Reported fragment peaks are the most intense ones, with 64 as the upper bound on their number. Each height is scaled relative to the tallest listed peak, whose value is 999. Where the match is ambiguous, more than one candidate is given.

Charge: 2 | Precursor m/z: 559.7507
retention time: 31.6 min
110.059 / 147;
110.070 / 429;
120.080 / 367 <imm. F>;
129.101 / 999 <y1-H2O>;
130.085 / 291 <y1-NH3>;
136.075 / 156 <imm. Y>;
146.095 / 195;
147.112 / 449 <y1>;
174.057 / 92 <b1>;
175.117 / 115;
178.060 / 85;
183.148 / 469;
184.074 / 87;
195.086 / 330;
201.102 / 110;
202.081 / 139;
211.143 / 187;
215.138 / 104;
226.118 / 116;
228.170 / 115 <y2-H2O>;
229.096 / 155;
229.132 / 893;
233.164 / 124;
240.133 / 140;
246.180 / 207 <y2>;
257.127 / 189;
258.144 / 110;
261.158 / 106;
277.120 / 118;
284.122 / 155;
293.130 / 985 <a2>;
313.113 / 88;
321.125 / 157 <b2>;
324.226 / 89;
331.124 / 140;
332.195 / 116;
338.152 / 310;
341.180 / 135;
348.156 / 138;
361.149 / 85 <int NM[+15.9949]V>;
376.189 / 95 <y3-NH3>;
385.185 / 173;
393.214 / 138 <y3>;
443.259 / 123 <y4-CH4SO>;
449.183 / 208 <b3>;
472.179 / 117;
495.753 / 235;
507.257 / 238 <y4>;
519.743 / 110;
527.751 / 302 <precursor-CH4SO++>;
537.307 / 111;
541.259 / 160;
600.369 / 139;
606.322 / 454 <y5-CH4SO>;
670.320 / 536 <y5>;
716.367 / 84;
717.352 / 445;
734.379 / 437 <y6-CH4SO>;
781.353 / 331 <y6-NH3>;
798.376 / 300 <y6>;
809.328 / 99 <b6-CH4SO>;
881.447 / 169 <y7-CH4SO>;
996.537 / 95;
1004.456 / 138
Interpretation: [+42.0106]-MFQYNM[+15.9949]VK
ID confidence: fairly confident
Mods: acetylation on the N-terminus and oxidation on M6
Calculated mass: 1117.4936 Da
Bond coverage: 7 of 7
Protein: Phosphate acetyltransferase (Fjoh_3529, A5FE25)
Measured neutral mass: 1117.487 Da

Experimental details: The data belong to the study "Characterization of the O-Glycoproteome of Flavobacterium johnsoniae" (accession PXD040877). Organism of origin: Flavobacterium johnsoniae UW101. Sample details: strain: UW101; material: soluble fraction; extract: SDS-PAGE gel bands, trypsin digest. Digestion was done with trypsin. Measured on Orbitrap Fusion Lumos.